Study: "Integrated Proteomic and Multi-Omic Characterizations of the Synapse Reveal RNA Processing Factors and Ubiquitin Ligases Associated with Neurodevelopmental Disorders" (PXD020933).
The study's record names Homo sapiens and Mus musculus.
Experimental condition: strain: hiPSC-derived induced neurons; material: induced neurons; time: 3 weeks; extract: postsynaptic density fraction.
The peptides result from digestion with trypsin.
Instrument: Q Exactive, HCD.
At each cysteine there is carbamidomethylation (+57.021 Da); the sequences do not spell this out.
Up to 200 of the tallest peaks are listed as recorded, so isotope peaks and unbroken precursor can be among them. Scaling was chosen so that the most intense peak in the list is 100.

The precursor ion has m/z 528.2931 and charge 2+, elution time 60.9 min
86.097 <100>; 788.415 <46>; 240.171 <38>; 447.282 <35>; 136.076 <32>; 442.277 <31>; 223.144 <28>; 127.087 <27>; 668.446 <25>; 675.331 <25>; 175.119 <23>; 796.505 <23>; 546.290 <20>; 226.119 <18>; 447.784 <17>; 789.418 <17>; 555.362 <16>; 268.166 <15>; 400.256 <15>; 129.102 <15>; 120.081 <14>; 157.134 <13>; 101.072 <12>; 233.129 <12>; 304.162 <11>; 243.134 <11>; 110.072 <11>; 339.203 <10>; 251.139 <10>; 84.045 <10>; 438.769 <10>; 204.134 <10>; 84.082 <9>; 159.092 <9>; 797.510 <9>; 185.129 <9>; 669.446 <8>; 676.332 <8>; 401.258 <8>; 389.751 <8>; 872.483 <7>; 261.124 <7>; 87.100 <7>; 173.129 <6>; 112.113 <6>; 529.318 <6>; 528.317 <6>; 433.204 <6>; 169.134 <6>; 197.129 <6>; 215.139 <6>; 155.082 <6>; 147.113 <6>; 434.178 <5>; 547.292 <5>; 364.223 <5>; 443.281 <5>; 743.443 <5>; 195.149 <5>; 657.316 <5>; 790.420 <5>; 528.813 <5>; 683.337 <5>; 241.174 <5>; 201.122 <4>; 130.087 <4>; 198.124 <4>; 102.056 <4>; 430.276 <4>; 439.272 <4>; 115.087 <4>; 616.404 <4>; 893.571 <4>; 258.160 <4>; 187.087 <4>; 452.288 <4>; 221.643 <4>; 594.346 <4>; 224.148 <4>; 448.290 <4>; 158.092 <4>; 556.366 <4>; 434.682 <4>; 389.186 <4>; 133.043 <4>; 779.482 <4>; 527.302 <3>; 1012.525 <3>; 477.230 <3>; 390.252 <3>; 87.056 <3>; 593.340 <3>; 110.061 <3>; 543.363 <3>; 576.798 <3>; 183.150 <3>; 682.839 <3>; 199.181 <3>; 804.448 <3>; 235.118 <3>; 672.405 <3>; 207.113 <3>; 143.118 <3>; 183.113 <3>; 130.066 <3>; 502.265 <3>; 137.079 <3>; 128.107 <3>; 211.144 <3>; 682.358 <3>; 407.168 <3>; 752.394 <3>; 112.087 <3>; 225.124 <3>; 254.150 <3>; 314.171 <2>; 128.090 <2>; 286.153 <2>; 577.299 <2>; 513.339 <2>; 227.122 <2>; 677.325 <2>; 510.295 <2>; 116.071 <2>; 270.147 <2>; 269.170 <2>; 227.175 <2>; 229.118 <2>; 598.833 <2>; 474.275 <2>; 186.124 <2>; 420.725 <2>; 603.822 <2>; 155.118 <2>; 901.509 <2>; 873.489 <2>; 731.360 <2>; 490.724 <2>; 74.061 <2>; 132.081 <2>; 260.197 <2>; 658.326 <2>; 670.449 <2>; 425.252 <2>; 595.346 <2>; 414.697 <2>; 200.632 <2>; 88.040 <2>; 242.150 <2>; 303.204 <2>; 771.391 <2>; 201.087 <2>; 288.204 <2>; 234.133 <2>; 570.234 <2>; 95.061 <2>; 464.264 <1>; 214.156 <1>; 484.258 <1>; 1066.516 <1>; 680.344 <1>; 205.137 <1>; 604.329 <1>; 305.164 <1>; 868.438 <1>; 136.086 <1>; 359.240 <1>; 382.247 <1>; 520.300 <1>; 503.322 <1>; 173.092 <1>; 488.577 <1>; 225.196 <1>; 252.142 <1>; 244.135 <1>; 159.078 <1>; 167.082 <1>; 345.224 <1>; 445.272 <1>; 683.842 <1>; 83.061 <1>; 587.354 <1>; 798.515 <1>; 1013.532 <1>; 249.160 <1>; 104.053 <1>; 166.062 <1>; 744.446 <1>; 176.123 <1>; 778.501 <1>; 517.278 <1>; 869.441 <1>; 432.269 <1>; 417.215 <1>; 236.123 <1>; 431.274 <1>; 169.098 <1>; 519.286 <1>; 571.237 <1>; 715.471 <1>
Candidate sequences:
#1 [Delta:H(2)C(2)]-QILELEER (highly likely, 85%)
Calculated mass: 1054.5659 Da | Mass error: +5.5 ppm | Matched intensity: 36% | Neutral mass: 1054.572 Da | Residues the ladder does not order: none
Peak assignments: [(175.119, "y1"), (304.162, "y2"), (433.204, "y3"), (546.290, "y4"), (675.331, "y5"), (788.415, "y6"), (901.509, "y7"), (155.082, "b1"), (268.166, "b2"), (510.295, "b4"), (158.092, "y1-NH3"), (286.153, "y2-H2O"), (657.316, "y5-H2O"), (771.391, "y6-NH3"), (251.139, "b2-NH3"), (364.223, "b3-NH3"), (127.087, "a1"), (240.171, "a2"), (519.286, "prec-H2O²⁺"), (84.045, "imm. E-H2O"), (86.097, "imm. L/I"), (101.072, "imm. Q"), (102.056, "imm. E"), (112.087, "imm. R-NH3"), (87.100, "imm. L/I+i"), (128.090, "a1+i"), (176.123, "y1+i"), (241.174, "a2+i"), (252.142, "b2-NH3+i"), (269.170, "b2+i"), (305.164, "y2+i"), (547.292, "y4+i"), (676.332, "y5+i"), (789.418, "y6+i"), (790.420, "y6+2i")]